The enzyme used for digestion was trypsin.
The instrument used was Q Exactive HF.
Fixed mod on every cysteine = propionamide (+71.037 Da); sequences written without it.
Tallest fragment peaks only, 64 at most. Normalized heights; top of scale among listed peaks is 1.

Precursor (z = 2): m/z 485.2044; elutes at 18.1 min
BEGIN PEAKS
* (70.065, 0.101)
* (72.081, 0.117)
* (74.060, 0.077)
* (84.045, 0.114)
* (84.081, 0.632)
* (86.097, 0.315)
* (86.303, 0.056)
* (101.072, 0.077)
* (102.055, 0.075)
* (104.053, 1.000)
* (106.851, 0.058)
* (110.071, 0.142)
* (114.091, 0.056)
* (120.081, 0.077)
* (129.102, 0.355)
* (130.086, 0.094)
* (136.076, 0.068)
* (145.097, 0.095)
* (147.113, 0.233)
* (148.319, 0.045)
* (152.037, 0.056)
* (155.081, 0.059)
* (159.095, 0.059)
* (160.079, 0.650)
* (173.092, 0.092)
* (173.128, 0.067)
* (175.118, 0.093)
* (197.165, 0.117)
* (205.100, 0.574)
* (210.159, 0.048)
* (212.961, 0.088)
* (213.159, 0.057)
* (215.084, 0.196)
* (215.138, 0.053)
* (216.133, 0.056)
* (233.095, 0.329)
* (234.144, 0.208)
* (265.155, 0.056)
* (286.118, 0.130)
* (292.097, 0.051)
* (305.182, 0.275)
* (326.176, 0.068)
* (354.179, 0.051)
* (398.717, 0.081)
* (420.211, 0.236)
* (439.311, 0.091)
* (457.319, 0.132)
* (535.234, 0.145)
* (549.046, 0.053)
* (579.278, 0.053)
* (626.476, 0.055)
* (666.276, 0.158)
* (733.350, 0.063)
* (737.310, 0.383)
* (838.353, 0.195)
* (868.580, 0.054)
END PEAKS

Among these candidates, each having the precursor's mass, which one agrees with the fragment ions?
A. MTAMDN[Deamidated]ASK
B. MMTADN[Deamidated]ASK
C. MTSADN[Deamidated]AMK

A, sequence MTAMDN[Deamidated]ASK. Matched b and y ions stand at 9 for A, 6 for B and 4 for C.

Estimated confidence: confident, 99%
Peak assignments:
immonium T 74.060
immonium K-NH3 84.081
immonium M 104.053
y1-H2O 129.102
y1-NH3 130.086
int. TA-CO 145.097
y1 147.113
int. TA-H2O 155.081
int. TA 173.092
a2 205.100
b2-H2O 215.084
y2-H2O 216.133
b2 233.095
y2 234.144
b3-H2O 286.118
y3 305.182
y4 420.211
y5 535.234
y6 666.276
y7 737.310
y8 838.353